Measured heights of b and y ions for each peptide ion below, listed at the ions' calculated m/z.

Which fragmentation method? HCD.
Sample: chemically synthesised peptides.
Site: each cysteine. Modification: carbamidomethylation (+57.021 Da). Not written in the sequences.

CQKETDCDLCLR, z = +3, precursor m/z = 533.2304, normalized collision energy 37
175.119;636 <y1>
288.203;234 <y2>
289.096;262 <b2>
381.658;51 <b6^2>
448.234;1000 <y3>
546.234;125 <b4>
561.318;901 <y4>
647.282;99 <b5>
676.345;730 <y5>
762.309;104 <b6>
836.375;262 <y6>
951.402;99 <y7>
1052.450;57 <y8>
1181.493;47 <y9>

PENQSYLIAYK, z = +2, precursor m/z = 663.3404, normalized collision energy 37
147.113;756 <y1>
227.103;1000 <b2>
310.176;808 <y2>
341.146;458 <b3>
381.213;864 <y3>
469.204;294 <b4>
494.297;458 <y4>
556.236;165 <b5>
607.381;212 <y5>
719.299;188 <b6>
770.445;165 <y6>
832.384;185 <b7>
857.477;242 <y7>
945.468;36 <b8>
985.535;73 <y8>
1099.578;151 <y9>
1228.621;110 <y10>

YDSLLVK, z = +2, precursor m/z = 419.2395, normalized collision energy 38
147.113;941 <y1>
246.181;1000 <y2>
279.098;293 <b2>
359.265;466 <y3>
366.130;137 <b3>
472.349;107 <y4>
559.381;353 <y5>
674.408;431 <y6>

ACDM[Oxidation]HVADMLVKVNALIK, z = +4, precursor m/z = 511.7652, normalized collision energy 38
147.113;1000 <y1>
187.144;47 <y3^2>
232.075;234 <b2>
260.197;447 <y2>
347.102;78 <b3>
373.281;68 <y3>
393.266;195 <y7^2>
442.800;162 <y8^2>
444.318;64 <y4>
458.668;148 <b8^2>
517.641;56 <y14^3>
558.361;305 <y5>
564.862;126 <y10^2>
622.376;52 <y11^2>
631.196;195 <b5>
657.429;606 <y6>
657.894;153 <y12^2>
707.429;47 <y13^2>
730.265;63 <b6>
785.524;578 <y7>
884.593;318 <y8>
916.329;206 <b8>
997.677;50 <y9>
1047.369;149 <b9>
1160.453;55 <b10>

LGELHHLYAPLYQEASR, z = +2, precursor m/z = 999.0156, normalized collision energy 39
171.113;174 <b2>
175.119;533 <y1>
262.151;218 <y2>
300.155;384 <b3>
333.188;305 <y3>
550.298;395 <b5>
687.357;410 <b6>
800.441;166 <b7>
963.489;880 <y8>
963.505;880 <b8>
1034.526;606 <y9>
1034.542;606 <b9>
1197.590;1000 <y10>
1310.674;822 <y11>
1447.733;570 <y12>

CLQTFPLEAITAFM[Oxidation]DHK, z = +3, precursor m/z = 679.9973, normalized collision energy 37
147.113;222 <y1>
274.122;540 <b2>
284.172;721 <y2>
399.199;89 <y3>
402.181;348 <b3>
433.197;85 <y7^2>
503.228;225 <b4>
546.234;250 <y4>
650.297;460 <b5>
693.302;421 <y5>
694.848;106 <y12^2>
747.349;98 <b6>
764.340;398 <y6>
865.387;1000 <y7>
978.471;298 <y8>
1049.508;316 <y9>
1178.551;229 <y10>
1291.635;69 <y11>
1388.688;81 <y12>

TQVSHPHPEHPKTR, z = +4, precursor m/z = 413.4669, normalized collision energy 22
230.114;189 <b2>
251.161;188 <y4^2>
288.828;17 <y7^3>
329.182;17 <b3>
366.865;165 <y9^3>
394.196;132 <b7^2>
412.551;58 <y10^3>
432.738;117 <y7^2>
441.562;175 <y11^3>
474.585;1000 <y12^3>
501.314;23 <y4>
517.271;139 <y13^3>
549.794;118 <y9^2>
553.273;17 <b5>
575.773;41 <b10^2>
661.839;28 <y11^2>

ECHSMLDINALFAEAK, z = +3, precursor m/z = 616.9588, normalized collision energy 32
147.113;100 <y1>
218.150;332 <y2>
283.153;26 <y5^2>
290.081;13 <b2>
323.110;5 <b5^2>
339.695;25 <y6^2>
347.193;122 <y3>
379.652;11 <b6^2>
418.230;351 <y4>
427.139;104 <b3>
432.235;6 <y8^2>
437.165;150 <b7^2>
493.707;63 <b8^2>
514.171;119 <b4>
550.729;98 <b9^2>
565.298;1000 <y5>
586.247;112 <b10^2>
642.789;7 <b11^2>
645.212;157 <b5>
678.382;527 <y6>
749.419;367 <y7>
758.296;141 <b6>
863.462;389 <y8>
873.323;730 <b7>
976.546;34 <y9>
986.407;152 <b8>
1091.573;24 <y10>
1100.450;38 <b9>
1171.487;68 <b10>
1284.571;6 <b11>

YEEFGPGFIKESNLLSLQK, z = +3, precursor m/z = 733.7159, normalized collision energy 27
147.113;89 <y1>
275.171;76 <y2>
293.113;486 <b2>
388.255;25 <y3>
422.156;162 <b3>
475.287;111 <y4>
580.338;53 <y10^2>
588.372;92 <y5>
636.880;35 <y11^2>
701.456;17 <y6>
787.451;342 <y14^2>
815.499;20 <y7>
815.962;626 <y15^2>
889.496;661 <y16^2>
902.531;32 <y8>
954.017;1000 <y17^2>
1018.539;331 <y18^2>
1031.573;63 <y9>
1159.668;83 <y10>

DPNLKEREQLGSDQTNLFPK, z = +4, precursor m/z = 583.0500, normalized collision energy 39
147.113;651 <y1>
213.087;171 <b2>
244.166;1000 <y2>
327.130;158 <b3>
391.234;212 <y3>
440.214;47 <b4>
504.318;81 <y4>
555.781;53 <b9^2>
618.361;116 <y5>
684.349;156 <b12^2>
719.409;105 <y6>
741.863;99 <b13^2>
856.416;42 <b15^2>